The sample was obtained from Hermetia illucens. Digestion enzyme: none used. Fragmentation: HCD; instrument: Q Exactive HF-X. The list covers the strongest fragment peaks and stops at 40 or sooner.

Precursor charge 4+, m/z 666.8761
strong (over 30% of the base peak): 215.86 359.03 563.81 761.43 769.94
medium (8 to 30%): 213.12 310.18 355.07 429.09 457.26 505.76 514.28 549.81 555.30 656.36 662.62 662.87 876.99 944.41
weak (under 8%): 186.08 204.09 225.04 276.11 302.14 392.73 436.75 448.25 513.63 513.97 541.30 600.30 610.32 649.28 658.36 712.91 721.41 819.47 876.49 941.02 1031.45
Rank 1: RAWGGKKENVPAAQTELIKRARAN (prob. 90%)
PTMs: none | Formula: C115H194N40O33 | Monoisotopic mass: 2663.4732 Da | Precursor mass error: +0.8 ppm | Intensity explained: 61% | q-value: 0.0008 | Source protein: Fructose-bisphosphate aldolase (HERILL_LOCUS15034, A0A7R8V4G4) | Location: 312-335 | Taxon: Hermetia illucens | Precursor neutral mass: 2663.475 Da
Peaks accounted for: 392.73 = b7++; 448.25 = b8-H2O++; 457.26 = b8++; 505.76 = b9-NH3++; 513.63 = y14+++; 513.97 = y14+++ isotope; 514.28 = b9++; 555.30 = b10-NH3++; 563.81 = b10++; 656.36 = b6; 662.62 = parent-NH3++++; 662.87 = parent-NH3++++ isotope; 721.41 = y13++; 761.43 = y14-NH3++; 769.94 = y14++; 819.47 = y15++; 876.49 = y16++; 876.99 = y16++ isotope; 941.02 = y17++